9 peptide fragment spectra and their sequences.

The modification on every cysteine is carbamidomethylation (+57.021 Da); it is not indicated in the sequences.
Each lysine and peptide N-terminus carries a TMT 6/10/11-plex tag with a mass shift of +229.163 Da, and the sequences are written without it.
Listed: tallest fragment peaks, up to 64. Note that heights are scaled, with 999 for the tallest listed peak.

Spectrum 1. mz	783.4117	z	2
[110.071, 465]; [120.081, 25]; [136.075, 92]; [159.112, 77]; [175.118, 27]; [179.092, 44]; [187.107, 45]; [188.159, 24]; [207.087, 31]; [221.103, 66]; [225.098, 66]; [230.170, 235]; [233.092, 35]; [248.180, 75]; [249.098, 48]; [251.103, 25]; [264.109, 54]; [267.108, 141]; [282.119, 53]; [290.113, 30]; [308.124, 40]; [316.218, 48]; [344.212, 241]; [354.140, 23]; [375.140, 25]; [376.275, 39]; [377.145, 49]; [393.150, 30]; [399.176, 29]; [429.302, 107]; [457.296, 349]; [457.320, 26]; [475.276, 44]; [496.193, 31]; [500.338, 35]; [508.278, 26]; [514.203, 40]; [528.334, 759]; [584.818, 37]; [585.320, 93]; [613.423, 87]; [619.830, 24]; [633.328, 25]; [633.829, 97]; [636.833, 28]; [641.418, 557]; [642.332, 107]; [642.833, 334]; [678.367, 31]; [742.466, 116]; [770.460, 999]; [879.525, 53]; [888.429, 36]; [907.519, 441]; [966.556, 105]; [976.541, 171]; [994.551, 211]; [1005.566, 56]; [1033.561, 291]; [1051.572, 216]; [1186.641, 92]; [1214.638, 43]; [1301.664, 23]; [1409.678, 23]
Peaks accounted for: 110.071 is imm. H, 120.081 is imm. F, 136.075 is imm. Y, 159.112 is int(SV-CO), 187.107 is int(SV), 207.087 is int(HS-H2O), 225.098 is int(HS), 230.170 is cleaved tag, 233.092 is int(YS-H2O), 249.098 is int(EH-H2O), 251.103 is int(YS), 264.109 is int(HSG-H2O), 267.108 is int(EH), 282.119 is int(HSG), 290.113 is int(SGY-H2O), 308.124 is int(SGY), 316.218 is a1, 344.212 is b1, 354.140 is int(EHS), 429.302 is a2, 457.296 is b2, 500.338 is a3, 528.334 is b3, 613.423 is a4, 641.418 is b4, 642.332 is b10-H2O++, 742.466 is a5, 770.460 is b5, 879.525 is a6, 907.519 is b6, 966.556 is a7, 976.541 is b7-H2O, 994.551 is b7, 1033.561 is b8-H2O, 1051.572 is b8, 1186.641 is a9, 1214.638 is b9, 1301.664 is b10
Likeliest peptide: NIAIEHSGYSVF (prob. 99%)

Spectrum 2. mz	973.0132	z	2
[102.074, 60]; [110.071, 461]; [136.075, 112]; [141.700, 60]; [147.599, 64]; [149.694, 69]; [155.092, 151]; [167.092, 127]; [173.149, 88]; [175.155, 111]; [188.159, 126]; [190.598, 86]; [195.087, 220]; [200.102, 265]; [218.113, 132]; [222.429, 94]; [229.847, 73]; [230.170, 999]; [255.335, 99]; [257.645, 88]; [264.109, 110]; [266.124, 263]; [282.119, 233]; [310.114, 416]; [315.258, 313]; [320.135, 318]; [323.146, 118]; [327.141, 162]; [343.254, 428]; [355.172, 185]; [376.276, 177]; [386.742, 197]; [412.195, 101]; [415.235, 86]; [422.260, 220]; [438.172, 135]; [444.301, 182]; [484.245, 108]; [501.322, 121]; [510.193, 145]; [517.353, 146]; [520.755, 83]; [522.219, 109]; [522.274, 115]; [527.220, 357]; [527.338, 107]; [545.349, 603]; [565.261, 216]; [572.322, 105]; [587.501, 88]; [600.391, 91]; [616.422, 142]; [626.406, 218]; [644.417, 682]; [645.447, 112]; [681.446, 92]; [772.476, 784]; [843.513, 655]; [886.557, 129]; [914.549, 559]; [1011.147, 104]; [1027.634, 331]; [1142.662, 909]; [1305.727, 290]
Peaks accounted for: 110.071 is imm. H, 136.075 is imm. Y, 167.092 is int(GH-CO), 195.087 is int(GH), 200.102 is y2-H2O, 218.113 is y2, 230.170 is cleaved tag, 266.124 is int(HQ), 310.114 is int(N(deam)GH), 315.258 is a1, 323.146 is int(GHQ), 343.254 is b1, 355.172 is y3, 412.195 is y4, 438.172 is int(N(deam)GHQ), 444.301 is b2, 510.193 is y5-NH3, 517.353 is a3, 527.220 is y5, 527.338 is b3-H2O, 545.349 is b3, 616.422 is a4, 626.406 is b4-H2O, 644.417 is b4, 772.476 is b5, 843.513 is b6, 886.557 is a7, 914.549 is b7, 1027.634 is b8, 1142.662 is b9, 1305.727 is b10
Likeliest peptide: ITTVQAAIDYIN(deam)GHQA (prob. 90%)

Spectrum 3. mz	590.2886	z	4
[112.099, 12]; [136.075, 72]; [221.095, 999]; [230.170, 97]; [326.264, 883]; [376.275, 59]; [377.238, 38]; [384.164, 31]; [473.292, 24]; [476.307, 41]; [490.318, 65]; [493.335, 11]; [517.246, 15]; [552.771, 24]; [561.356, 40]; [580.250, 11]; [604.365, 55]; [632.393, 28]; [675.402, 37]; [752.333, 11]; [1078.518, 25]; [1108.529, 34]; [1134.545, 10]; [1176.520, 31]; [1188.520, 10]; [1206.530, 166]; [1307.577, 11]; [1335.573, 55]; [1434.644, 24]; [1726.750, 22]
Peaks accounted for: 136.075 is imm. Y, 230.170 is cleaved tag, 376.275 is y1, 377.238 is b1, 473.292 is y2-NH3, 476.307 is b2, 490.318 is y2, 561.356 is y3, 604.365 is b3, 632.393 is y4, 675.402 is b4, 752.333 is y11-NH3++, 1188.520 is b8-H2O, 1206.530 is b8, 1307.577 is a9, 1335.573 is b9, 1434.644 is b10, 1726.750 is b12
Likeliest peptide: FVQAYQSDEVYEAANK and a calcium ion in place of two protons (+37.947 Da), position not fixed by the fragments (prob. 90%)

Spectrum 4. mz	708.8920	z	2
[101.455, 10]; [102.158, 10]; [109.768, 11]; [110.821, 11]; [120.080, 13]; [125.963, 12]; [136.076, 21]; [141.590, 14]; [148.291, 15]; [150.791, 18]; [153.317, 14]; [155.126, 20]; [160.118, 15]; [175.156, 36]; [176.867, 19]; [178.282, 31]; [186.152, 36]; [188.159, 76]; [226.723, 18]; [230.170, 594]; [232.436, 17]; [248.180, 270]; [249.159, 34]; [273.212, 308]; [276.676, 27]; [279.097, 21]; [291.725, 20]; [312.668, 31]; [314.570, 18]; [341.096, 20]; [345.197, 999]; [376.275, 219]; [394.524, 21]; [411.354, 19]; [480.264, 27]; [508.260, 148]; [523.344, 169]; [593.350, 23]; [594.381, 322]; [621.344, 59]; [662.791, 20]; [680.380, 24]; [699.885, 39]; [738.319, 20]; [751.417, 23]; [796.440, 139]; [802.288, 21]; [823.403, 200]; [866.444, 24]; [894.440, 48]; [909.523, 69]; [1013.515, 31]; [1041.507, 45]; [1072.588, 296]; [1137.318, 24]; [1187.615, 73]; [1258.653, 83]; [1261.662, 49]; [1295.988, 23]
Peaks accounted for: 120.080 is imm. F, 136.076 is imm. Y, 230.170 is cleaved tag, 345.197 is b1, 376.275 is y1, 480.264 is a2, 508.260 is b2, 523.344 is y2, 593.350 is a3, 594.381 is y3, 621.344 is b3, 699.885 is precursor-H2O++, 796.440 is y5, 823.403 is b5, 866.444 is a6, 894.440 is b6, 909.523 is y6, 1013.515 is a7, 1041.507 is b7, 1072.588 is y7
Likeliest peptide: N(deam)YLSDAFK (prob. 99%)

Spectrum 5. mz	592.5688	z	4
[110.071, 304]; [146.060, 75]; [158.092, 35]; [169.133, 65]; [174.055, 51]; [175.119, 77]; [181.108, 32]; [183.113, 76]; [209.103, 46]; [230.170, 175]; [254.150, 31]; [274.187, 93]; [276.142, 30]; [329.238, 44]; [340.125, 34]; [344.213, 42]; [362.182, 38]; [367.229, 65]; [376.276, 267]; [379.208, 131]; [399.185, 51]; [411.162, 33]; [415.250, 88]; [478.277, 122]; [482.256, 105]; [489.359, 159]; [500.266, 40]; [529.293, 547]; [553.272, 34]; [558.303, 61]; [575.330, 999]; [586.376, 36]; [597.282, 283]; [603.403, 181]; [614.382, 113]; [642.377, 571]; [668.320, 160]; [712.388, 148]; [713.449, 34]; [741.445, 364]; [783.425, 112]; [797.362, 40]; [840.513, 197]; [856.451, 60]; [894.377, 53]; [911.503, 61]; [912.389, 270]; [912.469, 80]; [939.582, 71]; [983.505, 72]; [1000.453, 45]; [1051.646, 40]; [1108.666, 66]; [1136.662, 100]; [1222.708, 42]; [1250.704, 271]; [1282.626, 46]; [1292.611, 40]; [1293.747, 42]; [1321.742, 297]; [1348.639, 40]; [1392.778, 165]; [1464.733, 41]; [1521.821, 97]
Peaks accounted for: 110.071 is imm. H, 158.092 is y1-NH3, 175.119 is y1, 181.108 is int(AH-CO), 209.103 is int(AH), 230.170 is cleaved tag, 254.150 is int(PVG), 344.213 is b1, 362.182 is y3-NH3, 379.208 is y3, 415.250 is b2, 478.277 is y4, 529.293 is b3, 558.303 is y5-NH3, 575.330 is y5, 614.382 is a4, 642.377 is b4, 712.388 is y6, 783.425 is y7, 912.469 is y8, 983.505 is y9, 1282.626 is y13
Likeliest peptide: NANLIVVMGGNAAEAHPVGFR with an M+1 precursor (prob. 90%) or NANLVIVMGGNAAEAHPVGFR with an M+1 precursor (prob. 5%)
Two adjacent residues could be the other way round.

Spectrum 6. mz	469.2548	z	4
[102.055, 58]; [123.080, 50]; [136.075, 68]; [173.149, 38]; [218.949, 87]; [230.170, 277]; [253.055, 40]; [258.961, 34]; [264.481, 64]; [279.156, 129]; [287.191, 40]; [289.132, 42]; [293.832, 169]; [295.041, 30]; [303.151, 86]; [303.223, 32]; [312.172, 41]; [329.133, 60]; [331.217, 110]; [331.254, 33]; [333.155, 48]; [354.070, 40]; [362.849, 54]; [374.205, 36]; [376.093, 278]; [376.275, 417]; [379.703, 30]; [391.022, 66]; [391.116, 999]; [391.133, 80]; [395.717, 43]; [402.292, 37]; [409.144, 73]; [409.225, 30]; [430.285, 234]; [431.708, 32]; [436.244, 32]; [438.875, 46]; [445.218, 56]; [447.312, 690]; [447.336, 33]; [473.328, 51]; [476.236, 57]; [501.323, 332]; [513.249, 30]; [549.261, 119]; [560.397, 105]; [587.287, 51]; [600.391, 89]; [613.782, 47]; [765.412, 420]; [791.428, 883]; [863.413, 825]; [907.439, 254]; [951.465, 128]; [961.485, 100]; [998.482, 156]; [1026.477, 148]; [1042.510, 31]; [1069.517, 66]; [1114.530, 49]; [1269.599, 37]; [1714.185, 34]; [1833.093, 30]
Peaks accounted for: 102.055 is imm. E, 136.075 is imm. Y, 230.170 is cleaved tag, 303.223 is a1, 331.217 is b1, 376.275 is y1, 402.292 is a2, 430.285 is b2, 447.312 is y2, 473.328 is a3, 501.323 is b3, 560.397 is y3, 587.287 is y8++, 600.391 is b4, 951.465 is b7, 1114.530 is b8
Likeliest peptide: TVAVTPDYAEIAK, carrying a calcium ion in place of two protons (+37.947 Da) at an undetermined site (prob. 90%)

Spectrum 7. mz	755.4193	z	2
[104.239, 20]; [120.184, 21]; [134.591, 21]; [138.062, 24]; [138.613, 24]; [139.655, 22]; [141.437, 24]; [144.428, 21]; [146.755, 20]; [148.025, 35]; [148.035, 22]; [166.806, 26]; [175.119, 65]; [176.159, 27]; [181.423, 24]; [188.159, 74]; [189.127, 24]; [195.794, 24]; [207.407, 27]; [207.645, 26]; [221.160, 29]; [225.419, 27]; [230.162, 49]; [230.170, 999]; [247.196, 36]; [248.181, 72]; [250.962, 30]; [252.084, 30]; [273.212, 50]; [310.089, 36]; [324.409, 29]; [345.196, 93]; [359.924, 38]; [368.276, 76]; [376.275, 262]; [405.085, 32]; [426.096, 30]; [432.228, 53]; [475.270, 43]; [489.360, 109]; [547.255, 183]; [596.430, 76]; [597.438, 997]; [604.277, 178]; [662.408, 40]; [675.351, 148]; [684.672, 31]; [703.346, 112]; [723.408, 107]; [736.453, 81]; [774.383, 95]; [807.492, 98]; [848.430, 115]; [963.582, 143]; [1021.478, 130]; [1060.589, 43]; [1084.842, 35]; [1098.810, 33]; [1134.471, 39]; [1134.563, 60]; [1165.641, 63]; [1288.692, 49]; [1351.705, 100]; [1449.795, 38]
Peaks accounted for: 230.170 is cleaved tag, 345.196 is b1, 376.275 is y1, 432.228 is b2, 489.360 is y2, 547.255 is b3, 604.277 is b4, 662.408 is y3-NH3, 675.351 is a5, 703.346 is b5, 736.453 is y4, 774.383 is b6, 807.492 is y5, 963.582 is y7, 1021.478 is b8, 1060.589 is y8-H2O, 1134.563 is b9, 1165.641 is y9
Likeliest peptide: DSDGVAGW(kyn)IK (prob. 90%)

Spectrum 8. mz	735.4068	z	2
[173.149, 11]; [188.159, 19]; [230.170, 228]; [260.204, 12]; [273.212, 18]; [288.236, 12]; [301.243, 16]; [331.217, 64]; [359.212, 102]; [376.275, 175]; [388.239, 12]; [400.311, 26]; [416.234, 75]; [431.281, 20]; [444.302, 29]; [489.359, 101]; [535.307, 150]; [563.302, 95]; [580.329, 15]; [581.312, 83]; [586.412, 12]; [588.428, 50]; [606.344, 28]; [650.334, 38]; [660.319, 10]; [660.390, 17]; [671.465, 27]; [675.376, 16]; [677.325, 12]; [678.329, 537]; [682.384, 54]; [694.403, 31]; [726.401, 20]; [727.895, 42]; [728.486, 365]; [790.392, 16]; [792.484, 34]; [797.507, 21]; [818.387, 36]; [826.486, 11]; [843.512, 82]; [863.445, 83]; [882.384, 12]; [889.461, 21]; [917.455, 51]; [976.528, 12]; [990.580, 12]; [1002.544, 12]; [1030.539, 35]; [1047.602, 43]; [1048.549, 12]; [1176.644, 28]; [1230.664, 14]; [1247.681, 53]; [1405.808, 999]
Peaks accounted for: 230.170 is cleaved tag, 331.217 is a1, 359.212 is b1, 376.275 is y1, 388.239 is a2, 416.234 is b2, 489.359 is y2, 535.307 is a3, 563.302 is b3, 588.428 is y3, 650.334 is a4, 660.319 is b4-H2O, 671.465 is y4-CH4SO, 678.329 is b4, 726.401 is precursor-H2O++, 728.486 is y5-CH4SO, 792.484 is y5, 818.387 is b6-CH4SO, 843.512 is y6-CH4SO, 882.384 is b6, 917.455 is b7-CH4SO, 990.580 is y7-CH4SO, 1030.539 is b8-CH4SO, 1047.602 is y8-CH4SO
Likeliest peptide: EGFN(deam)GM(ox)VIK (prob. 99%)

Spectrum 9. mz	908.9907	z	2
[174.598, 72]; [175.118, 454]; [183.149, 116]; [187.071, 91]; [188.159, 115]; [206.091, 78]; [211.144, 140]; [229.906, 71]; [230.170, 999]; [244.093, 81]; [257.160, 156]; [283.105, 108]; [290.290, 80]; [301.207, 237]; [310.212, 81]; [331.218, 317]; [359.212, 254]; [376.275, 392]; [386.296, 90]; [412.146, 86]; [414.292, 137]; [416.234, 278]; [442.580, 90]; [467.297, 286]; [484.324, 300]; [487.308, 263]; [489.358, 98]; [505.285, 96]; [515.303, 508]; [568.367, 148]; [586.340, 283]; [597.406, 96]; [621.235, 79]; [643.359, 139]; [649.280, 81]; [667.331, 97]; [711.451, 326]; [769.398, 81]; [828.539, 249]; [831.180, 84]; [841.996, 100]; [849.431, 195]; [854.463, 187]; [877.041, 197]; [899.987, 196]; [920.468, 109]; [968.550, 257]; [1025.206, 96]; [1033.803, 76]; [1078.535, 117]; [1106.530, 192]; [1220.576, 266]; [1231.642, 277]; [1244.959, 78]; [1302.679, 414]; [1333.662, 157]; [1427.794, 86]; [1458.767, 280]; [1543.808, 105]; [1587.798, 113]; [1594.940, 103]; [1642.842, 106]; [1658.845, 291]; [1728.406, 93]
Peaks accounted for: 175.118 is y1, 183.149 is int(LP-CO), 187.071 is int(GE), 211.144 is int(LP), 230.170 is cleaved tag, 244.093 is int(EN), 257.160 is y2-NH3, 310.212 is int(PLV), 331.218 is a1, 359.212 is b1, 416.234 is b2, 467.297 is y4-NH3, 484.324 is y4, 487.308 is a3, 515.303 is b3, 586.340 is b4, 597.406 is y5, 643.359 is b5, 711.451 is y6, 899.987 is precursor-H2O++, 920.468 is b7, 1078.535 is a9, 1106.530 is b9, 1220.576 is b10, 1231.642 is y11, 1302.679 is y12, 1333.662 is b11, 1458.767 is y14
Likeliest peptide: EGVAGW(kyn)SGENLPLVR (prob. 85%)

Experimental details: Proteins were digested with trypsin. Instrument for these spectra: Orbitrap Fusion Lumos.